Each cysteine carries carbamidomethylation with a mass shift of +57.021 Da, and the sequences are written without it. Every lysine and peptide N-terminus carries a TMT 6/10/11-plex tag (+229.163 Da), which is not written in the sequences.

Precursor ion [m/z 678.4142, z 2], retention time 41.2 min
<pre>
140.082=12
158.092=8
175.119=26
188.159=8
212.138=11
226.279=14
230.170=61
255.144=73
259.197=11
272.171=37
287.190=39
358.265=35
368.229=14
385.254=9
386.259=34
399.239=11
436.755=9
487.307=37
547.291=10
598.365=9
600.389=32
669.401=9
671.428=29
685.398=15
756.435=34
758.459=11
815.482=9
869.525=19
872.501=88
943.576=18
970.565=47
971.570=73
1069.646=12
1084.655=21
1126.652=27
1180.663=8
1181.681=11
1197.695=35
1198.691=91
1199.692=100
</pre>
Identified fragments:
872.501 → b8
255.144 → y2-NH3
971.570 → b9
230.170 → cleaved tag
970.565 → y10
287.190 → b1
272.171 → y2
487.307 → b3
358.265 → a2
386.259 → b2
756.435 → y8
600.389 → b4
671.428 → b5
175.119 → y1
1084.655 → b10
869.525 → y9
943.576 → a9
685.398 → y7
368.229 → y3-NH3
758.459 → b6
259.197 → a1
598.365 → y6
669.401 → parent-H2O++
385.254 → y3
815.482 → b7
158.092 → y1-NH3
Putative IDs:
- GVTIASGGVLPR (99%)
Molecular formula: C57[13C]4H107N16[15N]O17 | Theoretical neutral mass: 1354.8135 Da | Explained intensity: 69% | Neutral mass: 1354.814 Da

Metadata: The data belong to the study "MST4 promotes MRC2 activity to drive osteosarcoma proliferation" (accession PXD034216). The biological material was derived from Homo sapiens. Sample details: strain: SaOS-2; material: osteosarcoma cells; tmt mix: MST4 overexpression and empty vector control, three replicates each. The proteins were cleaved with trypsin. Acquisition: HCD on Orbitrap Fusion.